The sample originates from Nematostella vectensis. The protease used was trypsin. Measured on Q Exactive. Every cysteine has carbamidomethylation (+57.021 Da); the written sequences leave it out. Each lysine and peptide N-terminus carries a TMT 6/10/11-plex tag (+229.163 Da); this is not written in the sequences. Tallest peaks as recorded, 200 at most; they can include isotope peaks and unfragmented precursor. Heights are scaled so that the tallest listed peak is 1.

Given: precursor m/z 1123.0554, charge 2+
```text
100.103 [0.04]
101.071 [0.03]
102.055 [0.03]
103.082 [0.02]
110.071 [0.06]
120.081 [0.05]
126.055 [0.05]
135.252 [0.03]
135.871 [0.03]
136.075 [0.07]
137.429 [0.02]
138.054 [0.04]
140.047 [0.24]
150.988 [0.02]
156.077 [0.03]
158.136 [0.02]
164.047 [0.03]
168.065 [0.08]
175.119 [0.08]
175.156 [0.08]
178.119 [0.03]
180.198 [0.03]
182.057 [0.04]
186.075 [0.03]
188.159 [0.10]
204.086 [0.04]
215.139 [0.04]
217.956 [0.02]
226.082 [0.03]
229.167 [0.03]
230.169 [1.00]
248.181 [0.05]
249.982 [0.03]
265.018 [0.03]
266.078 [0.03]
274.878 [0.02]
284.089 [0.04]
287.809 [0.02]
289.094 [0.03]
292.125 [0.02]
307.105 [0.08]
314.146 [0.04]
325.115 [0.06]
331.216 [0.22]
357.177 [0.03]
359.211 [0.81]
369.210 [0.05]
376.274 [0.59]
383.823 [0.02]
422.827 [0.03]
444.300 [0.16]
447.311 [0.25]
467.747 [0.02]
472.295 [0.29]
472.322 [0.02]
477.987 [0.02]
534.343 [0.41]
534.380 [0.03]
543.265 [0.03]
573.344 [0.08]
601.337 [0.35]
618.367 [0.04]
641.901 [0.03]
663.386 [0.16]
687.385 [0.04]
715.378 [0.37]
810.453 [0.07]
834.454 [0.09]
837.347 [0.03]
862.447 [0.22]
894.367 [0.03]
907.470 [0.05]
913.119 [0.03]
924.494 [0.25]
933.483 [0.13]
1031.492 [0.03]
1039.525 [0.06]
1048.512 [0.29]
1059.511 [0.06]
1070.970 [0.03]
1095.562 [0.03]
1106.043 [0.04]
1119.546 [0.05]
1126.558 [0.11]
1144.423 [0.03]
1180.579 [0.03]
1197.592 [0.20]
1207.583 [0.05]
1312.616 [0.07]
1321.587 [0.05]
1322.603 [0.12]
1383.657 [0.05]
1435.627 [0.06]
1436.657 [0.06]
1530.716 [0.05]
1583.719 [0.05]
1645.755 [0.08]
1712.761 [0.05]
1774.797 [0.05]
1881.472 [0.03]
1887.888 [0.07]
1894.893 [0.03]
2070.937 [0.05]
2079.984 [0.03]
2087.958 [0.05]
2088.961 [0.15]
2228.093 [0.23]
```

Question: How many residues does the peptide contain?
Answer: 16 residues in total.

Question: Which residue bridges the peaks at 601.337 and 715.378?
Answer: It works out to 114.041, which fits asparagine (N) (residue mass 114.043).

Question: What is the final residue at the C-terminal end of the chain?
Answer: K, that is, lysine.

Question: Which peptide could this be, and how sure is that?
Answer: {"EIENFADASDNFESAK": "99%"}

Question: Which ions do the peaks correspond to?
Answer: 230.17 intact tag | 359.21 b1 | 376.27 y1 | 534.34 y3 | 715.38 b4 | 601.34 b3 | 1048.51 b7 | 472.30 b2 | 447.31 y2 | 924.49 y6 | 862.45 b5 | 331.22 a1 | 1197.59 y9 | 444.30 a2 | 663.39 y4 | 933.48 b6 | 1126.56 y8 | 834.45 a5 | 573.34 a3 | 1312.62 y10 | 810.45 y5 | 1039.53 y7 | 1383.66 y11 | 1119.55 b8 | 1530.72 y12 | 120.08 immonium F | 907.47 y6-NH3 | 687.39 a4 | 1031.49 b7-NH3 | 102.06 immonium E | 357.18 internal IEN

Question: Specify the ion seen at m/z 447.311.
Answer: You are looking at y2 at m/z 447.311, which corresponds to the last 2 residues (AK), charge 1+.

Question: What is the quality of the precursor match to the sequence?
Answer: Since the calculated m/z is 1123.0549, the error works out to +0.5 ppm.

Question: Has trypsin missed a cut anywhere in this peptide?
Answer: Missed sites: 0.